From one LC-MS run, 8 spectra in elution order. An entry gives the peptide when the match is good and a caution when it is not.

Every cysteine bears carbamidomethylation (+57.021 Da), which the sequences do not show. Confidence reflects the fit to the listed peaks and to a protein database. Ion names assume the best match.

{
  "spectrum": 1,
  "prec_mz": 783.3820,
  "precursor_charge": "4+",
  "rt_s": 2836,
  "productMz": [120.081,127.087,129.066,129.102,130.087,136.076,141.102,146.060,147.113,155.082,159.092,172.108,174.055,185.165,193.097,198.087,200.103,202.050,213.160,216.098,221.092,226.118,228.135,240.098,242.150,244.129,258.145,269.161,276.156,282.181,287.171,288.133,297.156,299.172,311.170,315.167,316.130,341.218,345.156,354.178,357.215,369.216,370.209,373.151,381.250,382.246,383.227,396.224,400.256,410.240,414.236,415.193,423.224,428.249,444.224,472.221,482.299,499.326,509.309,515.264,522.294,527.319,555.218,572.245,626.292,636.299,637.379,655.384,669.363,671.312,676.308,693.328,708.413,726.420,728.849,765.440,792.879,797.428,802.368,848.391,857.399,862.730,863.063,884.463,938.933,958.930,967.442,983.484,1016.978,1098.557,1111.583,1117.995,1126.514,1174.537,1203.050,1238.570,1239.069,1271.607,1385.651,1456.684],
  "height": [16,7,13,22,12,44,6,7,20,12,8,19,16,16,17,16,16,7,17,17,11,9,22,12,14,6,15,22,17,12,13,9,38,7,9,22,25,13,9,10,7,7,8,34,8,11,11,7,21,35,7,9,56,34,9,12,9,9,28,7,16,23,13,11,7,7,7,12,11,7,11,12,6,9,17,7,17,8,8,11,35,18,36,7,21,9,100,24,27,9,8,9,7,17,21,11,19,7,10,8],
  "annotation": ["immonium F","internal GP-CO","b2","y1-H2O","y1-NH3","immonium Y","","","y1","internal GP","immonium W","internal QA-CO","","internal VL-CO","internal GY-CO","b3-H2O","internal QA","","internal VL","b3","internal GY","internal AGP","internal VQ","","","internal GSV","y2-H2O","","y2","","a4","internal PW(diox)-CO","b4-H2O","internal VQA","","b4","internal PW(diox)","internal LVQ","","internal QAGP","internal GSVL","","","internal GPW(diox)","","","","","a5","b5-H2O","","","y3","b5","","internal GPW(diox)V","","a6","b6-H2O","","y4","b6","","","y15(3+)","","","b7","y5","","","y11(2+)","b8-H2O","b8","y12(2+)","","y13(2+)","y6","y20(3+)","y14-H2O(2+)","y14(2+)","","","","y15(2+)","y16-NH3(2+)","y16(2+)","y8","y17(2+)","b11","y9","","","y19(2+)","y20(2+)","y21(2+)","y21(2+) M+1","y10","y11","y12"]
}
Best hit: AGSVLVQAGPW(diox)VGYEQANCKGEQFVFEK
Probability correct: 90%

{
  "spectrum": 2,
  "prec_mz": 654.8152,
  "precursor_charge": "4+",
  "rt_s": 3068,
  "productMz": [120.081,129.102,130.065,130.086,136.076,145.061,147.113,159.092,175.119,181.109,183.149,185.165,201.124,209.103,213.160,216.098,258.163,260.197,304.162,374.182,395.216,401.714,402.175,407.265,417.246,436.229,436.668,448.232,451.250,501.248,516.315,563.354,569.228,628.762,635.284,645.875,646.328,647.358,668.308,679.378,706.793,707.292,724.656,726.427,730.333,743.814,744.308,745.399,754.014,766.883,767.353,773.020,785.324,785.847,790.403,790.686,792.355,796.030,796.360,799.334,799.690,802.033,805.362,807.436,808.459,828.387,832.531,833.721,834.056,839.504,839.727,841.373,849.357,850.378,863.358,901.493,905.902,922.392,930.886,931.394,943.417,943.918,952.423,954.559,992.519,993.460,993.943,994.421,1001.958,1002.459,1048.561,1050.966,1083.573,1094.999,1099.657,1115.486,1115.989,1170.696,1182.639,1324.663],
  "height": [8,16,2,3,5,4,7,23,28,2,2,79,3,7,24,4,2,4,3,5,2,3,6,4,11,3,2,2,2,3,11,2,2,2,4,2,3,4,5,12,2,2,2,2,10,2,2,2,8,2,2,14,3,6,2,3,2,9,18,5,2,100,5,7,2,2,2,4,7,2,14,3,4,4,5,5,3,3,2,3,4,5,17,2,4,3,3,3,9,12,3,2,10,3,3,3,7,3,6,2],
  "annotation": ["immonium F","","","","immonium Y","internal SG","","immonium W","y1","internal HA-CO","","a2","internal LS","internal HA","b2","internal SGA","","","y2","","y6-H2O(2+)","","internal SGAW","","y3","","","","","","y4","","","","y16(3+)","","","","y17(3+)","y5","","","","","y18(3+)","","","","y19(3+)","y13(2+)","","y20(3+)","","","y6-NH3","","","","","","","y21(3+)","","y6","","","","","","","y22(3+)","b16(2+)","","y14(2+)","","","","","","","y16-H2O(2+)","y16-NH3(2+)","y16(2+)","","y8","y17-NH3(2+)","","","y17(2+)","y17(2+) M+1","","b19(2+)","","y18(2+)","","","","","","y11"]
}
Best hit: VLSGAWVGFEHAGFQGQQYVLER, carrying a potassium ion in place of a proton (+37.956 Da) at an undetermined site
Probability correct: 90%

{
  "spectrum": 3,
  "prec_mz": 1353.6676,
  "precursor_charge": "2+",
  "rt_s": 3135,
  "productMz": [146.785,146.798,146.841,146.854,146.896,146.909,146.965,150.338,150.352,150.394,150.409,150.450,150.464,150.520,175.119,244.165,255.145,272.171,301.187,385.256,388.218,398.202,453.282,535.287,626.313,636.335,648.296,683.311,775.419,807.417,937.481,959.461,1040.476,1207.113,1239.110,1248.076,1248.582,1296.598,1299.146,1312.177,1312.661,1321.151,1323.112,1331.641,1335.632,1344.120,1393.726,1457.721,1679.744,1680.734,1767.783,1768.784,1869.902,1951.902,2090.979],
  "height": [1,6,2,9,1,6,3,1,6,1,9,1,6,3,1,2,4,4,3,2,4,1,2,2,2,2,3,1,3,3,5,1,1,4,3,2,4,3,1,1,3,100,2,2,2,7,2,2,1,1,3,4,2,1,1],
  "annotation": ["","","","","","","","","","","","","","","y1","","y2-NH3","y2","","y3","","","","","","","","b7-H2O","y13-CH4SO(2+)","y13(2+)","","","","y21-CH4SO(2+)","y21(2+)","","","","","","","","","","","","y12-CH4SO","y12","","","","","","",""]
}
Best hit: VEGGTWAVYERPNFAGYM(ox)YILPR at M+1
Probability correct: 80%
Close rivals: VEGGTWAVYERP(ox)NFAGYMYILPR at M+1, probability 10%
Too few site-determining ions to place the modification firmly.

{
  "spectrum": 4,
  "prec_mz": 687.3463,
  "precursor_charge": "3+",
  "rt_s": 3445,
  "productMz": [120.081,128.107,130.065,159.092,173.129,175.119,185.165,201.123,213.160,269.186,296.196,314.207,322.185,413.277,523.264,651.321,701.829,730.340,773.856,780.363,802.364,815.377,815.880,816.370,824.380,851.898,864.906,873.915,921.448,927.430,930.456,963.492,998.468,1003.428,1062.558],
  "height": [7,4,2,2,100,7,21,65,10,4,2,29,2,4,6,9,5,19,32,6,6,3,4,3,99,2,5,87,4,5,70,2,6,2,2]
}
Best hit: no reliable match

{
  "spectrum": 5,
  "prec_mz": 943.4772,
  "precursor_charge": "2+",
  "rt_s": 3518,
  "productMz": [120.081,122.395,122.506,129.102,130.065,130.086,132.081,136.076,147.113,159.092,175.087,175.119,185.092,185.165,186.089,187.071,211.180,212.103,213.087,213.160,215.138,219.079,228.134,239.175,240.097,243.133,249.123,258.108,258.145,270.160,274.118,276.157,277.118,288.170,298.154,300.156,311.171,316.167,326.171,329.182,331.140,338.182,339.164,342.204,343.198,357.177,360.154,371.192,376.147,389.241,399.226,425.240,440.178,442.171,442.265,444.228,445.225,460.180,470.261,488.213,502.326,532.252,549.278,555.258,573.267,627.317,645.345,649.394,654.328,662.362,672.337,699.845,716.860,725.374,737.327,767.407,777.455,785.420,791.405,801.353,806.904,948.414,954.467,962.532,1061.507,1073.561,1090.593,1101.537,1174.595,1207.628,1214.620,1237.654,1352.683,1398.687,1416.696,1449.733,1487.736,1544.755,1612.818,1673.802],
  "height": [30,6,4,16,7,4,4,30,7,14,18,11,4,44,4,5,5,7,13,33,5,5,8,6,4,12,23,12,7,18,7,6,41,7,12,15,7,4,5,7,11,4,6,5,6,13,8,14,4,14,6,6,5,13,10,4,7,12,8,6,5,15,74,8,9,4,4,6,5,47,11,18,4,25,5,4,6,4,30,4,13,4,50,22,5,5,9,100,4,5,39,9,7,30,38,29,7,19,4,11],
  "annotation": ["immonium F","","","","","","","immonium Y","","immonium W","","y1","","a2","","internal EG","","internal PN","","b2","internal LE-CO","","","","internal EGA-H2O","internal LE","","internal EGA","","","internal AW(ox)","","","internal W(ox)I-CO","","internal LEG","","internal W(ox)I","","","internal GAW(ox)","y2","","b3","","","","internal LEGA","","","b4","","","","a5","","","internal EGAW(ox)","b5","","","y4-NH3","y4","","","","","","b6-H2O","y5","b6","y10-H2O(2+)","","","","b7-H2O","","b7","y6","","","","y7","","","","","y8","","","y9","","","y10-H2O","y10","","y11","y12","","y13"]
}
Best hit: VLEGAW(ox)IFYELPNYR
Probability correct: 90%

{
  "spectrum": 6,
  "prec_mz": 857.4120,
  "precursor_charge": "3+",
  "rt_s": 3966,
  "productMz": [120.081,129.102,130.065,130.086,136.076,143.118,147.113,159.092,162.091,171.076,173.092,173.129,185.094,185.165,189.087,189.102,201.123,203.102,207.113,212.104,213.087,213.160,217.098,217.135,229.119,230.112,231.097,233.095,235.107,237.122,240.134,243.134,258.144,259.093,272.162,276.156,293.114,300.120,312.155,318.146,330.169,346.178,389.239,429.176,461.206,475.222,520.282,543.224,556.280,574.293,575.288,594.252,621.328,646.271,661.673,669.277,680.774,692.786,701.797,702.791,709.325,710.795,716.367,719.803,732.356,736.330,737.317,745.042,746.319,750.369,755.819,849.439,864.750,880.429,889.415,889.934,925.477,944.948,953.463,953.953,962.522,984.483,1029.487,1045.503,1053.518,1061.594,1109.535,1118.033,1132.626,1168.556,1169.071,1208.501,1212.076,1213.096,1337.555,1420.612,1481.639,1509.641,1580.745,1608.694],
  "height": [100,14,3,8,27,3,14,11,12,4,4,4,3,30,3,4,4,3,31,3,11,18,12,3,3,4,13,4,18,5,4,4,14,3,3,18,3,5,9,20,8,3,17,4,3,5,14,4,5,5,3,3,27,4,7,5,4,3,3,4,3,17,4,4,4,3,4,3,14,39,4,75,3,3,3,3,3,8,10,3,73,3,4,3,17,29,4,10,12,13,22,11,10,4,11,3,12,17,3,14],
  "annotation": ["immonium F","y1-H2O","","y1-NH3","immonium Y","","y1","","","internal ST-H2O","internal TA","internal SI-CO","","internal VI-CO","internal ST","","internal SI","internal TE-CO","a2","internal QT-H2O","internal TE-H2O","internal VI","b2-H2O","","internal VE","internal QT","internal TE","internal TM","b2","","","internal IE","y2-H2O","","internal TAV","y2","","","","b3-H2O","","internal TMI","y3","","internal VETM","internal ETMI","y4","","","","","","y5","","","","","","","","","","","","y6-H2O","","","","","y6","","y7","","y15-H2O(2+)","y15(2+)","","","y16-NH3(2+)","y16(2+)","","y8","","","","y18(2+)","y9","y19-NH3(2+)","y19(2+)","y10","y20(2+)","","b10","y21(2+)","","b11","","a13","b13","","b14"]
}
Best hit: FSTESIQTYEETAVIVETMIEK with a sodium ion in place of a proton (+21.982 Da); the site is not settled
Probability correct: 90%

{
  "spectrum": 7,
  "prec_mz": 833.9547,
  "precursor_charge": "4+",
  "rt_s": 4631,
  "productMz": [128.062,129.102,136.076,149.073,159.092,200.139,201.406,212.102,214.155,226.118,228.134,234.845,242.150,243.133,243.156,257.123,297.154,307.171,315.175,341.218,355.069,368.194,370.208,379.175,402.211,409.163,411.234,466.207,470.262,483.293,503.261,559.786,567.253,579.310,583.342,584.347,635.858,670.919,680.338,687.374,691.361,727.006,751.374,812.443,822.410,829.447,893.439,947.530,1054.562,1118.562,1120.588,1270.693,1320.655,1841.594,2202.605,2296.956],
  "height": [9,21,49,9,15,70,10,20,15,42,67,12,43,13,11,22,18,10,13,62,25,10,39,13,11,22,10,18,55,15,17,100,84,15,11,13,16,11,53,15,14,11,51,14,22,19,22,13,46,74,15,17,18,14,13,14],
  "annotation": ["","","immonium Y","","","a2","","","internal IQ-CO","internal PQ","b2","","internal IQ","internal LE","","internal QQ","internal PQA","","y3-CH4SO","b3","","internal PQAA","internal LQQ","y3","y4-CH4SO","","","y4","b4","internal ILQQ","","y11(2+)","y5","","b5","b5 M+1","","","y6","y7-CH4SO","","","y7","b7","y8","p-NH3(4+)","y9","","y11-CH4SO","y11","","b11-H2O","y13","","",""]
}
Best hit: NLLEIQTYVTILQQIIQTTPQAAAITSGM(ox)R at M+1
Probability correct: 90%

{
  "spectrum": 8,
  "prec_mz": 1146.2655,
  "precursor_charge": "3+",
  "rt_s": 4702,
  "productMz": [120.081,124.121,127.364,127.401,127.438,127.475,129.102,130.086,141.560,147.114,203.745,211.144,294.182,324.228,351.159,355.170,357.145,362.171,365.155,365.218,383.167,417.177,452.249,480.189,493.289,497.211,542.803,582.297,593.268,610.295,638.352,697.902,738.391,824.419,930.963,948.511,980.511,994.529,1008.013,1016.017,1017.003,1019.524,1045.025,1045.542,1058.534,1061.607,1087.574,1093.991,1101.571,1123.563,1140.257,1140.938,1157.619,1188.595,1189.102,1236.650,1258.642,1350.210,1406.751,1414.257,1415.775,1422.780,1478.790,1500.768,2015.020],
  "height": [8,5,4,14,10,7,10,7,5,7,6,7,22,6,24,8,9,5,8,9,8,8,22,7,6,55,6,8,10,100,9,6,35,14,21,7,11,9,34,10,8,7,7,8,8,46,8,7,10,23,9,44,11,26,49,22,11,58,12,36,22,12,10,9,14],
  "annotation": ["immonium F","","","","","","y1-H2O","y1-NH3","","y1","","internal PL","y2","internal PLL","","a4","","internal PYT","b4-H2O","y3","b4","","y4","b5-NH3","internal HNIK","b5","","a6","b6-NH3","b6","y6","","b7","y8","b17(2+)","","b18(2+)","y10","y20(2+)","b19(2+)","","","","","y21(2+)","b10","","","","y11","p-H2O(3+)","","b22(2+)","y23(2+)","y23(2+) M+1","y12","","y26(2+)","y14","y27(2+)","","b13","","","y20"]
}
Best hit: SGTHNIKPLLPYTPGFDVAGIIEAVGESVSAFK with a sodium ion in place of a proton (+21.982 Da) (unlocalised)
Probability correct: 90%

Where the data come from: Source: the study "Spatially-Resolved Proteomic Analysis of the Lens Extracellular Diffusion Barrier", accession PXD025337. The origin of the sample is Bos taurus. Sample details: material: lens cortex (laser capture microdissected). Proteins were proteolysed with trypsin. Fragmentation: HCD; instrument: Q Exactive Plus.